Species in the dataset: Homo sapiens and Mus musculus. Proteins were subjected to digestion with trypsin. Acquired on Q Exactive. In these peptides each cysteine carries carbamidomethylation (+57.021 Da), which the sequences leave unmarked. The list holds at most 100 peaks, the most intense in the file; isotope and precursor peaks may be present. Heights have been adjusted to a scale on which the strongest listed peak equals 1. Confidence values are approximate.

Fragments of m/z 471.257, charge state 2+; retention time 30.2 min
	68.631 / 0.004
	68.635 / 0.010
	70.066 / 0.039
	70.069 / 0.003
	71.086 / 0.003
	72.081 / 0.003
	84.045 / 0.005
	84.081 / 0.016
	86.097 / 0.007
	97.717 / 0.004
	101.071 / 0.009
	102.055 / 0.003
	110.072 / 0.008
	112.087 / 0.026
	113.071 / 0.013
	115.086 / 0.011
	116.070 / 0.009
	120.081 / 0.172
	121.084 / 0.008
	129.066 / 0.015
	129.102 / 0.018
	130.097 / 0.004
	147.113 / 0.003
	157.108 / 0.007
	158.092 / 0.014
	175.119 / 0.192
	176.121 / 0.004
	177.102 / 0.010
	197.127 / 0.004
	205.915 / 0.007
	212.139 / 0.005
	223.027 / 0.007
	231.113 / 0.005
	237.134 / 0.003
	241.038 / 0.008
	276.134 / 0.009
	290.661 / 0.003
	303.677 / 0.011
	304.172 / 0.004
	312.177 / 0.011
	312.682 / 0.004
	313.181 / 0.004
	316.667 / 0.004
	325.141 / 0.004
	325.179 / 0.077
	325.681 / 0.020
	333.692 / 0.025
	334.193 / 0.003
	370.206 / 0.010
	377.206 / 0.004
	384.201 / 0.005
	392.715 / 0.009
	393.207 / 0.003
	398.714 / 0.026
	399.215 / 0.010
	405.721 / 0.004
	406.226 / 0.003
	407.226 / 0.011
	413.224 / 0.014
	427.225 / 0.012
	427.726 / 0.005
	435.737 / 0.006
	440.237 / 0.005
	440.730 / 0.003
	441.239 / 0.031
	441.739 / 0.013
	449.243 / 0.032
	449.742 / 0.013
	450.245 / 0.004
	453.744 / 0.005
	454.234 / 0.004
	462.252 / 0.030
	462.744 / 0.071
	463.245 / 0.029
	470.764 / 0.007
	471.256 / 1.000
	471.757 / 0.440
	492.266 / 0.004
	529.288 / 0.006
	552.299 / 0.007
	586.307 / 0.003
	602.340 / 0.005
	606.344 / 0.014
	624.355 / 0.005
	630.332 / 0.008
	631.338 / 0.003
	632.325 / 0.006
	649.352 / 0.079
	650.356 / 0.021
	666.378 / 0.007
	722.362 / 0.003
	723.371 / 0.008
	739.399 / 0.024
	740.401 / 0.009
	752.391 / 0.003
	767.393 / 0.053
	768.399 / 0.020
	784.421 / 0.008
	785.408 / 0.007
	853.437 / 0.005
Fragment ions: y1 +R (175.12); y2 +H (312.18); y3 +T (413.22); y5 +PR (666.38); y5^2+ (333.69); y6^2+ +F (407.23); y7^2+ +G (435.74); b2 +AG (129.07); b3 +F (276.13); b5 +PR (529.29); b6 +T (630.33); b7 +H (767.39); b7^2+ (384.20); y1-18 (157.11); y1-17 (158.09); y4-17 (552.30); y5-17 (649.35); y5-17^2+ (325.18); y6-17^2+ (398.71); y7-17 (853.44); y7-17^2+ (427.23); a2 (101.07); a6 (602.34); a7 (739.40); prec-18^2+ (462.25); prec-17^2+ (462.74); prec^2+ (471.26); int(PRTH) (492.27); immonium P (70.07); immonium H (110.07); immonium R-17 (112.09); immonium F (120.08); immonium F iso1 (121.08); y1 iso1 (176.12); y2 iso1 (313.18); y5-17^2+ iso1 (325.68); y5^2+ iso1 (334.19); y6-17^2+ iso1 (399.22); y7-17^2+ iso1 (427.73); prec-17^2+ iso1 (463.25); prec^2+ iso1 (471.76); b6 iso1 (631.34); y5-17 iso1 (650.36); a7 iso1 (740.40); b7 iso1 (768.40)
Candidate: AGFPRTHR
How sure: high
Runners-up: none in contention
PTMs: none
Chemical formula: C41H64N16O10
Share of listed intensity explained: 86%
Backbone bonds with an ion: 6 of 7
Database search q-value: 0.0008
Protein's organism: Mus musculus
Measured neutral mass: 940.499 Da
Stretches of unproven order: P4-R5